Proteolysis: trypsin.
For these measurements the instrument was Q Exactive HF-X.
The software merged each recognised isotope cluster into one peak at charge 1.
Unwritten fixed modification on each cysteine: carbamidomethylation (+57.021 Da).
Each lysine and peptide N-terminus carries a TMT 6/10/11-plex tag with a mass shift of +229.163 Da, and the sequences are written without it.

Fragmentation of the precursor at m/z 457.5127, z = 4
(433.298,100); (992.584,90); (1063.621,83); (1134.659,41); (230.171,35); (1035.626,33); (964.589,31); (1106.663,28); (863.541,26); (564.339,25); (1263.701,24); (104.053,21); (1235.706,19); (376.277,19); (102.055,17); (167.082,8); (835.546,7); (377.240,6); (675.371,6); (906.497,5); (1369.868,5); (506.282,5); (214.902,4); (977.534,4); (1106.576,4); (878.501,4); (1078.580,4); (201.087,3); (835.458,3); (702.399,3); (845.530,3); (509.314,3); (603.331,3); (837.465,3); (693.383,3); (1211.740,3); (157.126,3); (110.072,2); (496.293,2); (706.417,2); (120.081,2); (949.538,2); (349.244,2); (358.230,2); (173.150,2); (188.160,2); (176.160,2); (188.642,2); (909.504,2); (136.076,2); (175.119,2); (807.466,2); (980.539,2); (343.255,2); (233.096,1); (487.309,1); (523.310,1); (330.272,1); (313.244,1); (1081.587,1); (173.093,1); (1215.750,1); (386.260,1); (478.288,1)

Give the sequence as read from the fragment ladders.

The neutral mass of the precursor (m/z 457.5127, 4+) is 1826.022 Da.

From a start of water plus a proton (19.018), the y ions read from the C-terminal end:
y1 376.277: +357.259 = K(+229.16)
y2 433.298: +57.021 = G
y3 564.339: +131.041 = M
y4 693.383: +129.044 = E
y6 835.458: +142.075 = tentatively A + A
How far from the last y ion to MH+? 991.57 = a gap, not read here

b ladder from the N-terminus, baseline proton = 1.007:
b1 377.240: +376.233 = F with the terminal +229.16
b2 506.282: +129.042 = E
b3 863.541: +357.259 = K(+229.16)
b4 992.584: +129.043 = E
b5 1063.621: +71.037 = A
b6 1134.659: +71.038 = A
b7 1263.701: +129.042 = E
Step from the last b ion to MH+ less water: 545.32 = a gap, not read here

The spectrum matches FEKEAAEMGK, whose calculated mass is 1826.022 Da.

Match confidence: 99%
Ion assignments: 102.055 [imm(E)]; 104.053 [imm(M)]; 120.081 [imm(F)]; 173.093 [internal EA-CO]; 188.642 [y1++]; 201.087 [internal EA]; 230.171 [cleaved tag]; 349.244 [a1]; 376.277 [y1]; 377.240 [b1]; 433.298 [y2]; 478.288 [a2]; 487.309 [internal EK]; 506.282 [b2]; 523.310 [b5-H2O++]; 564.339 [y3]; 675.371 [y4-H2O]; 693.383 [y4]; 835.458 [y6]; 835.546 [a3]; 845.530 [b3-H2O]; 863.541 [b3]; 964.589 [a4]; 992.584 [b4]; 1035.626 [a5]; 1063.621 [b5]; 1106.663 [a6]; 1134.659 [b6]; 1235.706 [a7]; 1263.701 [b7]